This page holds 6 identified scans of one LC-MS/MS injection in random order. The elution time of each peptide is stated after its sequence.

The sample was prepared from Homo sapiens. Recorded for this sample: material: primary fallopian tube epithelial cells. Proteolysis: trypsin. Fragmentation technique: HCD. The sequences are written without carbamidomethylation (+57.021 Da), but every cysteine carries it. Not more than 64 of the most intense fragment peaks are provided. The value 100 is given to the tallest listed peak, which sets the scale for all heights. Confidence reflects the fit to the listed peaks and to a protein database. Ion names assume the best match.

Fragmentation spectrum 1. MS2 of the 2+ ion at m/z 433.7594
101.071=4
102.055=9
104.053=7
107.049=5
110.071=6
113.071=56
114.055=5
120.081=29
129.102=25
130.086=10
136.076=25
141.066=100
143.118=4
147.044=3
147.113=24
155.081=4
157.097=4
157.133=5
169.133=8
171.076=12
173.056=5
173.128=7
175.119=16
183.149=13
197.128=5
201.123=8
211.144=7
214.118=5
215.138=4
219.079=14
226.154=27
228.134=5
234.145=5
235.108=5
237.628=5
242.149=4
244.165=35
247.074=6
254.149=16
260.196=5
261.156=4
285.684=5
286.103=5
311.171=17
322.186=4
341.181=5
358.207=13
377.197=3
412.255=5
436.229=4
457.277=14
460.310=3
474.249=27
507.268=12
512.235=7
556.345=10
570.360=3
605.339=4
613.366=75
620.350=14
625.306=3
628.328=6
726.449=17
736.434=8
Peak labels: 147.113 -> y1 +K, 244.165 -> y2 +P, 358.207 -> y3 +N, 457.277 -> y4 +V, 556.345 -> y5 +V, 613.366 -> y6 +G, 726.449 -> y7 +I, 141.066 -> b1 +[Carbamyl]-P, 254.149 -> b2 +I, 311.171 -> b3 +G, 129.102 -> y1-H2O, 130.086 -> y1-NH3, 341.181 -> y3-NH3, 605.339 -> b6-H2O, 113.071 -> a1, 226.154 -> a2, 157.097 -> int(GV), 214.118 -> int(VN)
Sequence: [Carbamyl]-PIGVVNPK (0.99)
RT: 155.8 min

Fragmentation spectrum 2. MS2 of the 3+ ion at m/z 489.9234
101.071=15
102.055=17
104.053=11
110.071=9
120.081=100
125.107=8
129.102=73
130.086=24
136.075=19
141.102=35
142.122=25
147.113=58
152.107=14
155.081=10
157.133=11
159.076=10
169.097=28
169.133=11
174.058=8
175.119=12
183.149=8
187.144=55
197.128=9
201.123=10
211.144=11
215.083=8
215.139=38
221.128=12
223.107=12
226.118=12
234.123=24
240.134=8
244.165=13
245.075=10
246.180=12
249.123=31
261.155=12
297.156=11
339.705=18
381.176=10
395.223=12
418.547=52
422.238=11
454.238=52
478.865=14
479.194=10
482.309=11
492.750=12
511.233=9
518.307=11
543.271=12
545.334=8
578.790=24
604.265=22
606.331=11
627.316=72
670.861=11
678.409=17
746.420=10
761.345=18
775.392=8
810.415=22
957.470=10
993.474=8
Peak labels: 147.113 -> y1 +K, 261.155 -> y2 +N, 957.470 -> y7, 543.271 -> y8++ +Q, 578.790 -> y9++ +A, 627.316 -> y10++ +P, 418.547 -> y10+++, 215.139 -> b2 +LT, 129.102 -> y1-H2O, 130.086 -> y1-NH3, 197.128 -> b2-H2O, 187.144 -> a2, 297.156 -> int(PAQ), 101.071 -> imm(Q), 136.075 -> imm(Y)
Sequence: LTPAQYDRYVNK (0.99)
RT: 111.5 min

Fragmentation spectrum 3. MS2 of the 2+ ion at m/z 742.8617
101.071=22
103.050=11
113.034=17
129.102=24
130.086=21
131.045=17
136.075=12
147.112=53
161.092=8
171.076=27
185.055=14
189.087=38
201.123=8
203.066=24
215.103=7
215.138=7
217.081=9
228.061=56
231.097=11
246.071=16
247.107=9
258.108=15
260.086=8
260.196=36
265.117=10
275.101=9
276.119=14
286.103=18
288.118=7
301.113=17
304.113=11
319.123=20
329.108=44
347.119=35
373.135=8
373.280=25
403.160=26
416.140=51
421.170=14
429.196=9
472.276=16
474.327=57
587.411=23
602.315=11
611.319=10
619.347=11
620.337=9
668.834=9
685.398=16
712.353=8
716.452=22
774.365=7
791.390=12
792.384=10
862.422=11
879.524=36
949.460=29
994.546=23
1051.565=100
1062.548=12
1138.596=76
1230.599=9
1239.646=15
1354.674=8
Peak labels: 147.112 -> y1 +K, 260.196 -> y2 +L, 373.280 -> y3 +L, 474.327 -> y4 +T, 587.411 -> y5 +I, 716.452 -> y6 +E, 879.524 -> y7 +Y, 994.546 -> y8 +D, 1051.565 -> y9 +G, 1138.596 -> y10 +S, 1239.646 -> y11 +T, 1354.674 -> y12 +D, 131.045 -> b1 +[Carbamyl]-S, 246.071 -> b2 +D, 347.119 -> b3 +T, 129.102 -> y1-H2O, 130.086 -> y1-NH3, 611.319 -> y11-H2O++, 668.834 -> y12-H2O++, 228.061 -> b2-H2O, 329.108 -> b3-H2O, 416.140 -> b4-H2O, 103.050 -> a1, 319.123 -> a3, 161.092 -> int(TS-CO), 171.076 -> int(TS-H2O), 189.087 -> int(TS), 215.138 -> int(IT), 217.081 -> int(DT), 260.086 -> int(SGD), 286.103 -> int(DTS-H2O), 304.113 -> int(DTS), 136.075 -> imm(Y)
Sequence: [Carbamyl]-SDTSGDYEITLLK (0.99)
RT: 215.9 min

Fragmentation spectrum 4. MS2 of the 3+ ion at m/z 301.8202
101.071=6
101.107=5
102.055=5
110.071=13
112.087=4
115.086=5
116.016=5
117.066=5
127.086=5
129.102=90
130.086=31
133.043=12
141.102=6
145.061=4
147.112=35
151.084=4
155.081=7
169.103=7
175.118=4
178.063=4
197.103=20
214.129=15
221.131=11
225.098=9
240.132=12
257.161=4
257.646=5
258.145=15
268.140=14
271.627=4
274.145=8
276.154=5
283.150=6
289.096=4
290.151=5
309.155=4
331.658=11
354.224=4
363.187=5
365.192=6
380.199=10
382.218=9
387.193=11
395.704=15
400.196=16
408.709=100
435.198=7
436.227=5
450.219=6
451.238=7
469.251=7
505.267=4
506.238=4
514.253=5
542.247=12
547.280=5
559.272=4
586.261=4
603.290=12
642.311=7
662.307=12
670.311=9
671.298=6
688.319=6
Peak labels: 147.112 -> y1 +K, 435.198 -> y3 +CQ, 506.238 -> y4 +A, 603.290 -> y5 +P, 380.199 -> y6++ +R, 408.709 -> y7++ +G, 145.061 -> b2 +SG, 151.084 -> b3++ +R, 469.251 -> b5 +PA, 129.102 -> y1-H2O, 130.086 -> y1-NH3, 257.161 -> y2-H2O, 258.145 -> y2-NH3, 586.261 -> y5-NH3, 400.196 -> y7-NH3++, 283.150 -> b3-H2O, 451.238 -> b5-H2O, 117.066 -> a2, 382.218 -> int(GRPA), 101.071 -> imm(Q), 101.107 -> imm(K), 112.087 -> imm(R-NH3), 133.043 -> imm(C(cam))
Sequence: SGRPACQK (0.99)
RT: 14.2 min

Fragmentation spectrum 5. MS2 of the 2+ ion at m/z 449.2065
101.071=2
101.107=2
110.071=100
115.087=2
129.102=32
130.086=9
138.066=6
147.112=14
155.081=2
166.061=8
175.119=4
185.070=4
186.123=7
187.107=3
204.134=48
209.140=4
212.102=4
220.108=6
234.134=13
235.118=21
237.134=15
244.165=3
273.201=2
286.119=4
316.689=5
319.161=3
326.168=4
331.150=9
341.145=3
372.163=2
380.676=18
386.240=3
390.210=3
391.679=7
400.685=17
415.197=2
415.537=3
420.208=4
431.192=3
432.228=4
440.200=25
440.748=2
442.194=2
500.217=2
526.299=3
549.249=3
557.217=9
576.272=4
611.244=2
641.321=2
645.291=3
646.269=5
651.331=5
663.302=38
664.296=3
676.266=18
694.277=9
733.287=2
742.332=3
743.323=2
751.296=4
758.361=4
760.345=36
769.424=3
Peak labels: 147.112 -> y1 +K, 204.134 -> y2 +G, 319.161 -> y3 +D, 420.208 -> y4 +T, 549.249 -> y5 +E, 760.345 -> y7 +PN, 380.676 -> y7++, 235.118 -> b2 +HP, 694.277 -> b6, 751.296 -> b7 +G, 129.102 -> y1-H2O, 130.086 -> y1-NH3, 186.123 -> y2-H2O, 187.107 -> y2-NH3, 646.269 -> y6-NH3, 742.332 -> y7-H2O, 743.323 -> y7-NH3, 372.163 -> y7-NH3++, 331.150 -> b3-H2O, 676.266 -> b6-H2O, 733.287 -> b7-H2O, 440.200 -> parent-H2O++, 212.102 -> int(PN), 341.145 -> int(PNE), 442.194 -> int(PNET), 557.217 -> int(PNETD), 101.107 -> imm(K), 110.071 -> imm(H)
Sequence: HPNETDGK (0.99)
RT: 14.0 min

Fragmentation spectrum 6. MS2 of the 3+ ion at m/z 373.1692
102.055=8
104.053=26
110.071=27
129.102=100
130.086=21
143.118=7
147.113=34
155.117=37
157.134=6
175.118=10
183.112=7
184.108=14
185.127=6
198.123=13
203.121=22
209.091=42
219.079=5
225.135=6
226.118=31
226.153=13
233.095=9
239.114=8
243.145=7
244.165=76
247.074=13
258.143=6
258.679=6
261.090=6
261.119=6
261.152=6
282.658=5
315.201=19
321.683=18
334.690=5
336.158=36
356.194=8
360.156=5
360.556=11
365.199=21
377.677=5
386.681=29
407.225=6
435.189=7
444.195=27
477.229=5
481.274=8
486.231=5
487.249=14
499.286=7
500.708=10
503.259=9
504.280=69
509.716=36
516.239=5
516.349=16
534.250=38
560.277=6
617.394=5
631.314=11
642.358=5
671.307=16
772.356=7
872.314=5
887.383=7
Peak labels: 147.113 -> y1 +K, 477.229 -> y4 +SNE, 534.250 -> y5 +G, 671.307 -> y6 +H, 336.158 -> y6++, 772.356 -> y7 +T, 386.681 -> y7++, 887.383 -> y8 +D, 444.195 -> y8++, 509.716 -> y9++ +M, 129.102 -> y1-H2O, 130.086 -> y1-NH3, 258.143 -> y2-H2O, 516.239 -> y5-H2O, 377.677 -> y7-H2O++, 435.189 -> y8-H2O++, 500.708 -> y9-H2O++, 203.121 -> a2, 102.055 -> imm(E), 104.053 -> imm(M), 110.071 -> imm(H)
Sequence: VMDTHGSNEK (0.99)
RT: 17.6 min